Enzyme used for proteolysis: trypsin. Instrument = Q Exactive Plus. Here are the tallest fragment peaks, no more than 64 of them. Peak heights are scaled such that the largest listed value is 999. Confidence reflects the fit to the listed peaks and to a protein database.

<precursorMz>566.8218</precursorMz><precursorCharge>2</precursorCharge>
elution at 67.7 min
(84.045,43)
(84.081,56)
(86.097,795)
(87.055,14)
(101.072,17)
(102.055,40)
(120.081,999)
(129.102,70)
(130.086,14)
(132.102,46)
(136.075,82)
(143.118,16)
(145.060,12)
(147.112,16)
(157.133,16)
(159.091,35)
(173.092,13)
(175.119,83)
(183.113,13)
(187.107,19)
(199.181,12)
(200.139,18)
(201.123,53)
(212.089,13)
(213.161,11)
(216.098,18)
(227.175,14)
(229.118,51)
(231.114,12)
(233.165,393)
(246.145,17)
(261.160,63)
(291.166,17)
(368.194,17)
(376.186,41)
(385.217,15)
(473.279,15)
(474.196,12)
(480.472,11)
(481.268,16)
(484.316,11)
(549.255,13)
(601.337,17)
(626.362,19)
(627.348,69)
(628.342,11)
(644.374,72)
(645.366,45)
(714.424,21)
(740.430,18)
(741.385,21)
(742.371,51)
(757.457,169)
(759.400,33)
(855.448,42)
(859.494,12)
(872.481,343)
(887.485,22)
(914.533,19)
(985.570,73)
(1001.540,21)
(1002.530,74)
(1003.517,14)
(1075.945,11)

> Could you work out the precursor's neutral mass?
Neutral mass = 2 × (m/z − 1.00728) = 1131.629 Da.

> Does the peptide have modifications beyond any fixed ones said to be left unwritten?
No, none to report.

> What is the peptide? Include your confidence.
FLDLRLENL
Probability: 0.99

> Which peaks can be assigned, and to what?
84.045 is immonium E-H2O, 86.097 is immonium L/I, 87.055 is immonium N, 102.055 is immonium E, 120.081 is immonium F, 132.102 is y1, 229.118 is y2-NH3, 233.165 is a2, 246.145 is y2, 261.160 is b2, 376.186 is b3, 385.217 is internal DLR, 626.362 is y5-H2O, 627.348 is y5-NH3, 628.342 is b5-NH3, 644.374 is y5, 645.366 is b5, 740.430 is y6-NH3, 757.457 is y6, 855.448 is y7-NH3, 872.481 is y7, 985.570 is y8, 1001.540 is b8

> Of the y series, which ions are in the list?
y1, y2, y5, y6, y7 and y8.

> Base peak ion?
The signal at m/z 120.081 is annotated immonium F: the immonium ion of phenylalanine.